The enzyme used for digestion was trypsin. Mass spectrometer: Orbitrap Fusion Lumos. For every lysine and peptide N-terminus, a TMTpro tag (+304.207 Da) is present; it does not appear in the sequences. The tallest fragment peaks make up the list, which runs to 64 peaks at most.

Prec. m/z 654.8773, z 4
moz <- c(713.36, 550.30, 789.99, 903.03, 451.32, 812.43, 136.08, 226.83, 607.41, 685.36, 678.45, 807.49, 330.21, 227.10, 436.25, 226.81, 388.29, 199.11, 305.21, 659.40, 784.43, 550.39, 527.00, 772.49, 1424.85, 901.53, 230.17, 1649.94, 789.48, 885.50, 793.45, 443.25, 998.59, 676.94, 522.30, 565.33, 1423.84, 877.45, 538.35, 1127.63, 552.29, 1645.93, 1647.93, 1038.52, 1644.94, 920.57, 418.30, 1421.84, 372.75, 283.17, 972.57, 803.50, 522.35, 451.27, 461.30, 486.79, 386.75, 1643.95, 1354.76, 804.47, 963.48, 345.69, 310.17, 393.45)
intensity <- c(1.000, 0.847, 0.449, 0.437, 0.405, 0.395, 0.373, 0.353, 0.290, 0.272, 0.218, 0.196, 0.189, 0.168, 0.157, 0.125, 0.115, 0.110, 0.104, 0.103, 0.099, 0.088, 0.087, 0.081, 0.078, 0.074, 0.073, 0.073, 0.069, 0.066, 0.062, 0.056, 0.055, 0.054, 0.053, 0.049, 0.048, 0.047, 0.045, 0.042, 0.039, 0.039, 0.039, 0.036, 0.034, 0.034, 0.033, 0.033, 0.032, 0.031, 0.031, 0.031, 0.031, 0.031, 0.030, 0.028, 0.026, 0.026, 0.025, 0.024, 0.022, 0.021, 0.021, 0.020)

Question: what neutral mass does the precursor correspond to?
2615.480 Da, the result of (m/z minus 1.00728) times 4.

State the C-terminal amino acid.
K, that is, lysine.

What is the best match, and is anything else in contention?
MNYVPEPEKIEAGVK
Probability: 99%

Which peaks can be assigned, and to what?
* 136.08 = imm(Y)
* 199.11 = internal PE-CO
* 227.10 = internal PE
* 305.21 = cleaved tag
* 436.25 = b1
* 451.32 = y1
* 522.30 = a2
* 527.00 = y9+++
* 550.30 = b2
* 550.39 = y2
* 607.41 = y3
* 659.40 = internal PEK
* 676.94 = y7++
* 678.45 = y4
* 685.36 = a3
* 713.36 = b3
* 772.49 = internal PEKI
* 789.48 = y5-H2O
* 789.99 = y9++
* 807.49 = y5
* 812.43 = b4
* 885.50 = internal PEPEK
* 901.53 = internal PEKIE
* 903.03 = y11++
* 920.57 = y6
* 972.57 = internal PEKIEA
* 998.59 = internal PEPEKI
* 1038.52 = b6

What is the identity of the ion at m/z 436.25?
The peak at m/z 436.25 belongs to b1, i.e. the first residue (M), charge 1+.